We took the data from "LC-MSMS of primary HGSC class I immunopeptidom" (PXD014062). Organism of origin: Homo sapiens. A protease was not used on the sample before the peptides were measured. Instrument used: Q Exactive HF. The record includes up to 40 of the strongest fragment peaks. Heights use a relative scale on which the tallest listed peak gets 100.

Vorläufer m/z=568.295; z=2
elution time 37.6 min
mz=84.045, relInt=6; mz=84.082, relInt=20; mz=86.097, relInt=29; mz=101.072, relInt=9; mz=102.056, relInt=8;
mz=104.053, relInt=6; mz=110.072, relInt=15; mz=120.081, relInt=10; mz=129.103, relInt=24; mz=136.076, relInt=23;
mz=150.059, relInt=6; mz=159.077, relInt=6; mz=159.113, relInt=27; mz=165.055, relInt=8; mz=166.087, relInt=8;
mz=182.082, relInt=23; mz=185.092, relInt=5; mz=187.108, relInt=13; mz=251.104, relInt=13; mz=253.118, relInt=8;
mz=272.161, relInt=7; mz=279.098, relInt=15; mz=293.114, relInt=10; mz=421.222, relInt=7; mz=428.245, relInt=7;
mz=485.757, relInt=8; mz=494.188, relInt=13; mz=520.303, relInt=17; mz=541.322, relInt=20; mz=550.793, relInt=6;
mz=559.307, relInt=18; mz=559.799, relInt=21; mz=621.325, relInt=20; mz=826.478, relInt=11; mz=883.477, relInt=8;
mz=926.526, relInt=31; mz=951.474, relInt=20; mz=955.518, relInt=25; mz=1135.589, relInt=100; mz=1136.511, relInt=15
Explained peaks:
| m/z | ion |
|---|---|
| 182.082 | y1 +Y |
| 253.118 | y2 +A |
| 272.161 | b3 +TLG |
| 883.477 | b8 |
| 1135.589 | parent |
| 86.097 | immonium L/I |
| 120.081 | immonium F |
| 136.076 | immonium Y |
Assignment: TLGGFFLFAY (75%)
Observed mass: 1134.575 Da